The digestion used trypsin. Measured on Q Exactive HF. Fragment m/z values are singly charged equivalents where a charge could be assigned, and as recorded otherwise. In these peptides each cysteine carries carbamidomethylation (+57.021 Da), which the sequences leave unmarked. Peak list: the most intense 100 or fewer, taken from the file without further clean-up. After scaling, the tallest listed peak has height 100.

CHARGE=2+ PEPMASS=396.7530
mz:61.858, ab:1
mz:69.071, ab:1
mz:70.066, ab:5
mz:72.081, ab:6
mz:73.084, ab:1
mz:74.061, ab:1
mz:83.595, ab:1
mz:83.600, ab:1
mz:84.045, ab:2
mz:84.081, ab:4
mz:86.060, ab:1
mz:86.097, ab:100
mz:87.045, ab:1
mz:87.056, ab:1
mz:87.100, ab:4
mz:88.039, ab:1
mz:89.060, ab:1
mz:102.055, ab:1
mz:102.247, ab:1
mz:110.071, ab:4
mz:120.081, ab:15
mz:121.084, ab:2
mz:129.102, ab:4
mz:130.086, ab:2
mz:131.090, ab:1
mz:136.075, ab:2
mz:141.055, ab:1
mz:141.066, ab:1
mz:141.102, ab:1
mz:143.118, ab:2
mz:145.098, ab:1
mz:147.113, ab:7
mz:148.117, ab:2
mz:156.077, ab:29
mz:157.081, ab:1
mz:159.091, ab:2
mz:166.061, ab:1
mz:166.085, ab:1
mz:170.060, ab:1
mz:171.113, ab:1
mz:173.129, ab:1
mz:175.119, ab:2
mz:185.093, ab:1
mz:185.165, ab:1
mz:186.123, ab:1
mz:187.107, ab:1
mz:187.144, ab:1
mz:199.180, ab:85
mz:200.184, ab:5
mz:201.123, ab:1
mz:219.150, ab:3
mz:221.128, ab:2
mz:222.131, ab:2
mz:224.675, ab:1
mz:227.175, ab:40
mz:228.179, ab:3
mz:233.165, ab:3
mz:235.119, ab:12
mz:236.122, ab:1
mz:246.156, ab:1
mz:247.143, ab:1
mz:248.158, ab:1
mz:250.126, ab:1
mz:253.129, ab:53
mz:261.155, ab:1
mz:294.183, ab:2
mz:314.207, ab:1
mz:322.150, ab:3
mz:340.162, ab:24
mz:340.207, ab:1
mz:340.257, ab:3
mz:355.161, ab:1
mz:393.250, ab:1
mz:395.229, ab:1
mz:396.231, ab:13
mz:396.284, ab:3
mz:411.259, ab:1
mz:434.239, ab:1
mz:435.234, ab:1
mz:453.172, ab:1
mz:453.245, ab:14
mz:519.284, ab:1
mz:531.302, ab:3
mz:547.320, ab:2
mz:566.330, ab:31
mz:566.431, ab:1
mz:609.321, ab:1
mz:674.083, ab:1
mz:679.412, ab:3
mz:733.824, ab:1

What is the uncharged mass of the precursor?
791.491 Da = 2 × (m/z − 1.00728).

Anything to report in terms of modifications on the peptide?
No, there is none to report.

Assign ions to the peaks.
y1 +H at 156.08; y2 +P at 253.13; y3 +S at 340.16; y4 +I at 453.25; y5 +L at 566.33; y6 +L at 679.41; y6^2 at 340.21; b2 +LL at 227.18; b3 +L at 340.26; y2-H2O at 235.12; y3-H2O at 322.15; y4-H2O at 435.23; a2 at 199.18; int(IS-CO) at 173.13; int(SP) at 185.09; int(IS) at 201.12; int(LIS) at 314.21; int(LISP) at 411.26; immonium P at 70.07; immonium L/I at 86.10; immonium H at 110.07; immonium L/I 13C at 87.10; y1 13C at 157.08; a2 13C at 200.18; b2 13C at 228.18; y2-H2O 13C at 236.12

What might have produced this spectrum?
  LLLISPH (confidence 99%)

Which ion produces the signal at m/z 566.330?
That's y5 at m/z 566.330, in other words the last 5 residues (LISPH), charge 1+.

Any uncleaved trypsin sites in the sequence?
It has none.